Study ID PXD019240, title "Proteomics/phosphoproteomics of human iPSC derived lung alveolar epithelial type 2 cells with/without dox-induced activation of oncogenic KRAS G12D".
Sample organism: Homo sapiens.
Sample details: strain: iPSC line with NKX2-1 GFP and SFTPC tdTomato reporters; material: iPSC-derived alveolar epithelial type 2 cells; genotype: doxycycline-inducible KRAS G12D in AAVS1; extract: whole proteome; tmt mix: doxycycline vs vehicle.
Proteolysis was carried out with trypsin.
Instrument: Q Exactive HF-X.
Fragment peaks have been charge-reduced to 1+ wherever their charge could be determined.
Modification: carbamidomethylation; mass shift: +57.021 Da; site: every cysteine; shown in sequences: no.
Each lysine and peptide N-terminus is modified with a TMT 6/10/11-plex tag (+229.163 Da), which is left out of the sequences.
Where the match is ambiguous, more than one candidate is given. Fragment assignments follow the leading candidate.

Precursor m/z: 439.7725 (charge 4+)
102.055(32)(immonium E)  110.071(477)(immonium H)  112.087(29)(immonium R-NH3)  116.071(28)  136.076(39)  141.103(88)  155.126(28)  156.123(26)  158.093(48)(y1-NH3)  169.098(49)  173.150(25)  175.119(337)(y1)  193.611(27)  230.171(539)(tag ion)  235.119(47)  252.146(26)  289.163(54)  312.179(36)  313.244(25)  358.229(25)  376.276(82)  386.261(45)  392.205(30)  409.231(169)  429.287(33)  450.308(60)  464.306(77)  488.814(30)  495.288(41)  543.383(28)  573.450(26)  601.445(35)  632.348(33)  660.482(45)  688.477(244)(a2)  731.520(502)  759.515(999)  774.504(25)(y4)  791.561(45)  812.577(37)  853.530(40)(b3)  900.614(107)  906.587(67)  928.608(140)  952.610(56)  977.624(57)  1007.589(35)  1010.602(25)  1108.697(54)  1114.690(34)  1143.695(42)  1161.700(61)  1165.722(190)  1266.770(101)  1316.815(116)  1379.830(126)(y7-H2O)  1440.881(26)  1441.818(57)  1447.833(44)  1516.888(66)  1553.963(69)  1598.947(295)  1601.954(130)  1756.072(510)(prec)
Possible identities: {"EKHEEKLR": 0.90}
Modifications: only the fixed ones
Elemental formula: C69[13C]12H137N18[15N]3O21
Monoisotopic mass: 1755.0612 Da
Cleavages seen: 3 of 7
Neutral mass: 1755.061 Da